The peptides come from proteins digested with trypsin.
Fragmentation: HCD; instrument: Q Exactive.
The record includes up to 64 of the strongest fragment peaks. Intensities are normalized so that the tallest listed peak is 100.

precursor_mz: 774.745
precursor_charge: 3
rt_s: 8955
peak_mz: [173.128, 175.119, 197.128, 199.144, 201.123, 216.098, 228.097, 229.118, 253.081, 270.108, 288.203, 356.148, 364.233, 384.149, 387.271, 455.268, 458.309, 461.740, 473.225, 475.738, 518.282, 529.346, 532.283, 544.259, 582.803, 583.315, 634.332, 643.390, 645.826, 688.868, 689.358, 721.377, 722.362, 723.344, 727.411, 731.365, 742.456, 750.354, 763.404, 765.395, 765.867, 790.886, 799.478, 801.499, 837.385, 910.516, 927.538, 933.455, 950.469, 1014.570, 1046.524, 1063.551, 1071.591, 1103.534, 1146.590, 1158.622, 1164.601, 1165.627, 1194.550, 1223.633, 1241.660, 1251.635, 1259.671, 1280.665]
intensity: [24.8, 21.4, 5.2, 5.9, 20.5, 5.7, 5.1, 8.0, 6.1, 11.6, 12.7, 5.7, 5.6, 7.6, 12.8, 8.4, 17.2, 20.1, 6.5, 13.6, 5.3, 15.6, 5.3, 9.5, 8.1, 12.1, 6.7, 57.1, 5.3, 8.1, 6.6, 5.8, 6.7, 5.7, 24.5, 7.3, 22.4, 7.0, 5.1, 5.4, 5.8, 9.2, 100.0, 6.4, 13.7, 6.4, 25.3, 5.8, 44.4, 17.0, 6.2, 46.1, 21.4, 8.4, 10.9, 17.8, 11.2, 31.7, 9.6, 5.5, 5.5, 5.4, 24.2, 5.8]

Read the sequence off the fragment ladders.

The precursor sits at m/z 774.745 with charge 3+, so the neutral mass is 2321.213 Da.

y ladder from the C-terminus, baseline water + proton = 19.018:
y1 175.119: +156.101 = R
y2 288.203: +113.084 = L/I
y3 387.271: +99.068 = V
y4 458.309: +71.038 = A
y5 529.346: +71.037 = A
y6 643.390: +114.044 = N
y7 742.456: +99.066 = V
y8 799.478: +57.022 = G
y9 927.538: +128.060 = Q
y10 1014.570: +87.032 = S
y11 1071.591: +57.021 = G
y12 1158.622: +87.031 = S
y13 1259.671: +101.049 = T
Spacing between the final y ion and MH+: 1062.55 = residues left unassigned

b-ion ladder, read starting at the N-terminus, from a single proton (1.007):
b2 201.123: +200.116 = a gap that could be L/I + S, or T + V
b(n) 723.344: +522.221 = residues left unassigned
b(n) 837.385: +114.041 = N
b(n) 950.469: +113.084 = L/I
b(n) 1063.551: +113.082 = L/I
b(n) 1164.601: +101.050 = T
b(n) 1251.635: +87.034 = S

So far the sequence reads [gap 200.116][gap 522.221]NLLTSGSQGVNAAVLR, with masses in place of the unread parts. L stands for leucine or isoleucine, which have the same mass.

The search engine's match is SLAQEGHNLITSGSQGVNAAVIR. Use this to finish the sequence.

SL accounts for the 200.116 gap (calc. 200.116).
AQEGH accounts for the 522.221 gap (calc. 522.219).
Calculated mass 2321.209 Da; observed 2321.213 Da.

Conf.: 99%
Fragment annotation:
m/z 173.128: a2
m/z 175.119: y1
m/z 201.123: b2
m/z 216.098: internal-SQ
m/z 288.203: y2
m/z 387.271: y3
m/z 458.309: y4
m/z 475.738: b9^2+
m/z 529.346: y5
m/z 532.283: b10^2+
m/z 582.803: b11^2+
m/z 643.390: y6
m/z 645.826: b13-H2O^2+
m/z 723.344: b7
m/z 742.456: y7
m/z 790.886: b16^2+
m/z 799.478: y8
m/z 837.385: b8
m/z 910.516: y9-NH3
m/z 927.538: y9
m/z 950.469: b9
m/z 1014.570: y10
m/z 1046.524: b10-NH3
m/z 1063.551: b10
m/z 1071.591: y11
m/z 1146.590: b11-H2O
m/z 1158.622: y12
m/z 1164.601: b11
m/z 1223.633: a12
m/z 1241.660: y13-H2O
m/z 1251.635: b12
m/z 1259.671: y13